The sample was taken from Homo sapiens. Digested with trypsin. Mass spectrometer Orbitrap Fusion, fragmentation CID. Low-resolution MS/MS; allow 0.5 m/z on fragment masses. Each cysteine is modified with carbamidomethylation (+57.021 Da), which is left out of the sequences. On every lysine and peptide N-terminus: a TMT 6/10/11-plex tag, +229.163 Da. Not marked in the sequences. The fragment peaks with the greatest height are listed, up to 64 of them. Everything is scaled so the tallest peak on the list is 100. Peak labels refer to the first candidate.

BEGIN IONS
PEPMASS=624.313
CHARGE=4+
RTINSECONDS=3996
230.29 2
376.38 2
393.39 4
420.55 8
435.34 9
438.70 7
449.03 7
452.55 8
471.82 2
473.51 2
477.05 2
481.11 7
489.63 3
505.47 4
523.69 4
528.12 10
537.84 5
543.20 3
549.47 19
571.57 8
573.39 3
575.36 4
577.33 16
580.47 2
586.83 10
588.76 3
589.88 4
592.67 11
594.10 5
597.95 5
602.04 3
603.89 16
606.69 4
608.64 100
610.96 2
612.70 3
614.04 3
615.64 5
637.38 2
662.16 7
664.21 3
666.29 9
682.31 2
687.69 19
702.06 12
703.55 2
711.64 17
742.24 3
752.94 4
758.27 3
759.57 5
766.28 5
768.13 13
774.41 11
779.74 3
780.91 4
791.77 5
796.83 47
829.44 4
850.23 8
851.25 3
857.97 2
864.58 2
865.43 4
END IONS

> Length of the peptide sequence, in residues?
Residue count: 16.

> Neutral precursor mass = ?
Applying (m/z − 1.00728) × 4 yields 2493.223 Da.

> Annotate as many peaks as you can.
y3 435.34, b5^2+ 452.55, y12^3+ 577.33, b8^2+ 586.83, b3 637.38, y5 664.21, b13^3+ 687.69, y9^2+ 711.64, b4 766.28, y10^2+ 768.13, b15^3+ 774.41, y11^2+ 796.83, y6 850.23, y6 isotope 851.25

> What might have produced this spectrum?
YPM(ox)EHGIVKDWNDMER - 98%